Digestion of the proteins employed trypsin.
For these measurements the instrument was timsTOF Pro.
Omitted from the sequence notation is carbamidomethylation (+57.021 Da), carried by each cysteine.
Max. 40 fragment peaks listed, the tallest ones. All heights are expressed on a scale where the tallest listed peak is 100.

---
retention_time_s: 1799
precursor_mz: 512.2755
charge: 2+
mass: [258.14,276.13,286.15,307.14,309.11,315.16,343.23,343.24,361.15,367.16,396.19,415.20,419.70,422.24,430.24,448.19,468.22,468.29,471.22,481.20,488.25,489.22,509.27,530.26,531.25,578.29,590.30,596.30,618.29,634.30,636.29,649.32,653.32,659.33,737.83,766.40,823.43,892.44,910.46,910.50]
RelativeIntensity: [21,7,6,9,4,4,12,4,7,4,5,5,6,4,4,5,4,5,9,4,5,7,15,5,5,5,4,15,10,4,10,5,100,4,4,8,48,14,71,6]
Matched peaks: 258.14 -> b3, 276.13 -> internal-FQ, 422.24 -> y3, 509.27 -> y4, 578.29 -> y5-18, 596.30 -> y5, 636.29 -> y6-17, 653.32 -> y6, 766.40 -> y7, 823.43 -> y8, 892.44 -> y9-18, 910.46 -> y9
Best candidate: LSGIGSSFQK (confidence 99%)
PTMs: none
Chemical formula: C45H74N12O15
Theoretical neutral mass: 1022.5397 Da
Mass error: -3.1 ppm
Matched intensity: 67%
Bond coverage: 7 of 9
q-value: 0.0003
From protein: Hypoxia up-regulated protein 1 (hyou1, A0A8D0CW97)
Position in protein: 510-519
Measured neutral mass: 1022.536 Da